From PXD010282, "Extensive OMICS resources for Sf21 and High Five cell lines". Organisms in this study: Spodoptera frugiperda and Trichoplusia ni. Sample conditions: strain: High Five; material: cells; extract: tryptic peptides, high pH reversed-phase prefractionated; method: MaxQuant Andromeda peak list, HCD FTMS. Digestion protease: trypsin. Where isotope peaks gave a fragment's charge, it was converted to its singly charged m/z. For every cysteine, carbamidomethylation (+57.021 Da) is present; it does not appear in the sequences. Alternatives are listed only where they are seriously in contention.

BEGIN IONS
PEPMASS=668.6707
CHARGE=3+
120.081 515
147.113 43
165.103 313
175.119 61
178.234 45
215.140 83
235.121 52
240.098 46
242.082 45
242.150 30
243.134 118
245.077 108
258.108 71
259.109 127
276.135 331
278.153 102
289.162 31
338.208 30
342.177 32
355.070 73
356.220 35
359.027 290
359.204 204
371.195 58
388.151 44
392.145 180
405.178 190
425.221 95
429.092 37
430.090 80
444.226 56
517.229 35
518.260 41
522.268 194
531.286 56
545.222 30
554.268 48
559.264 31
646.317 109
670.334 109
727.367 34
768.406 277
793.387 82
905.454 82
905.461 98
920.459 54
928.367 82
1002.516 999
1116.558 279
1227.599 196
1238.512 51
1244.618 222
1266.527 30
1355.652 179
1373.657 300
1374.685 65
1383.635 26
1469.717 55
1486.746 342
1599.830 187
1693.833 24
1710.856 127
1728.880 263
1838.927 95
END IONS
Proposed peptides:
#1 FQELLEQNPHVFYPSR, 0.99
Modifications: none; Precursor error: +0.1 ppm; Explained intensity: 72%; Backbone bonds with an ion: 12 of 15; Precursor neutral mass: 2002.990 Da
Annotation: y1 = 175.119, y3 = 359.204, y4 = 522.268, y6 = 768.406, y7 = 905.461, y8 = 1002.516, y9 = 1116.558, y10 = 1244.618, y11 = 1373.657, y12 = 1486.746, y13 = 1599.830, y14 = 1728.880, b2 = 276.135, b3 = 405.178, b4 = 518.260, y3-NH3 = 342.177, y7-H2O^2 = 444.226, y10-NH3 = 1227.599, y11-H2O = 1355.652, y12-NH3 = 1469.717, y14-H2O = 1710.856, y15-H2O = 1838.927, y15-NH3^2 = 920.459, b2-NH3 = 259.109, b3-NH3 = 388.151, int. EL-CO = 215.140, int. PH = 235.121, int. QE-H2O = 240.098, int. EL = 243.134, int. QE = 258.108, int. ELL-H2O = 338.208, int. ELL = 356.220, int. QEL = 371.195, immonium F = 120.081